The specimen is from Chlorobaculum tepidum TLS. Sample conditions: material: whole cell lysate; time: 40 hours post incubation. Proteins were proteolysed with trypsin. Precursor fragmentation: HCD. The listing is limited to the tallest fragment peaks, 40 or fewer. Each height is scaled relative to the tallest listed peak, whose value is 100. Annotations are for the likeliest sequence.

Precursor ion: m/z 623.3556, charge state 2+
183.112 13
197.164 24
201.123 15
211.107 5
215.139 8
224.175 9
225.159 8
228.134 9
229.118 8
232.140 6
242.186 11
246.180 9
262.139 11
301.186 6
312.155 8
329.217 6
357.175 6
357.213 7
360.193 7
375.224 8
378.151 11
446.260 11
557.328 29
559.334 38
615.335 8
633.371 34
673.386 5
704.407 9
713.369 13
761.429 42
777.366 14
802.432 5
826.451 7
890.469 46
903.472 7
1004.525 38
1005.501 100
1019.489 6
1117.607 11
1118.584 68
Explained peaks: 262.139 y2 +DK | 375.224 y3 +L | 446.260 y4 +A | 673.386 y6 +NL | 802.432 y7 +E | 903.472 y8 +T | 1004.525 y9 +T | 1117.607 y10 +I | 242.186 b2 +KI | 357.213 y3-H2O | 224.175 b2-H2O | 225.159 b2-NH3
Top hit: KITTENLALDK (prob. 0.99)
PTMs: none
Chemical formula: C54H96N14O19
Theoretical neutral mass: 1244.6976 Da
Bond coverage: 8 of 10
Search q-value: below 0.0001
Residues whose order the peaks leave open: N6-L7, D10-K11
Another precursor seems to contribute: KLDEGAPYVVR/2 at m/z 623.84, with 633.371 y5 | 704.407 y6 | 761.429 y7 | 890.469 y8 | 1005.501 y9 | 1118.584 y10